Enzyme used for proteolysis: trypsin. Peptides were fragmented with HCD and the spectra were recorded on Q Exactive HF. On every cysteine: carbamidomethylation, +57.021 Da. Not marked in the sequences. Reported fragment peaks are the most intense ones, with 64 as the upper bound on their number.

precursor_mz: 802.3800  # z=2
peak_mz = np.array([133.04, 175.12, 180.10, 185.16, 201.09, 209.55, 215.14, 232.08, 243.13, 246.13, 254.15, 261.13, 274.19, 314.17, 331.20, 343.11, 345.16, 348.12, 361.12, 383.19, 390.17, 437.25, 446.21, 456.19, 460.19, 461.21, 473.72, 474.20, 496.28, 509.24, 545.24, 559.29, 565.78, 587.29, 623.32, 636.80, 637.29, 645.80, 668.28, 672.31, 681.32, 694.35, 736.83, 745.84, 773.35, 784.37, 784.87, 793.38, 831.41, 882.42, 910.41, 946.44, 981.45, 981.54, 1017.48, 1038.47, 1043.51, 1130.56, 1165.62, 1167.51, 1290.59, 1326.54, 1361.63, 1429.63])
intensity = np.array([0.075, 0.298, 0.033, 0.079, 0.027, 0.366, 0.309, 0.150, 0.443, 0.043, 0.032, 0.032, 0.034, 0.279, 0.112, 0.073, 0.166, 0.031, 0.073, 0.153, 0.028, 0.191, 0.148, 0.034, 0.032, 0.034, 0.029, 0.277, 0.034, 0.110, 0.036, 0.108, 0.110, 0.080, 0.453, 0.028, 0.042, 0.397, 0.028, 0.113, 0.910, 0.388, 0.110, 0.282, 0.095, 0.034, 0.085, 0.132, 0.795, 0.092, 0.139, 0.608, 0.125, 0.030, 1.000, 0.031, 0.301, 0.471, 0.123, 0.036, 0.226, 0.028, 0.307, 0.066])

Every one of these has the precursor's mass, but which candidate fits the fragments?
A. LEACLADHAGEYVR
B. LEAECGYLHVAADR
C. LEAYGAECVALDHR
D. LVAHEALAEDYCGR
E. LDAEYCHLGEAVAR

A fits best. Matched ions (b and y): 26 for A, 9 for B, 9 for C, 3 for D and 3 for E.

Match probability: 99%
Interpreted peaks:
175.12	y1
274.19	y2
437.25	y3
623.32	y5
694.35	y6
831.41	y7
946.44	y8
473.72	y8^2+
1017.48	y9
509.24	y9^2+
1130.56	y10
565.78	y10^2+
1290.59	y11
645.80	y11^2+
1361.63	y12
681.32	y12^2+
745.84	y13^2+
243.13	b2
314.17	b3
474.20	b4
587.29	b5
773.35	b7
910.41	b8
981.45	b9
1038.47	b10
1167.51	b11
636.80	y11-H2O^2+
637.29	y11-NH3^2+
672.31	y12-H2O^2+
736.83	y13-H2O^2+
456.19	b4-H2O
215.14	a2
446.21	a4
559.29	a5
882.42	a8
793.38	parent-H2O^2+
201.09	int. EA
232.08	int. AC
343.11	int. EAC-H2O
345.16	int. ACL
361.12	int. EAC
460.19	int. CLAD
133.04	immonium C(cam)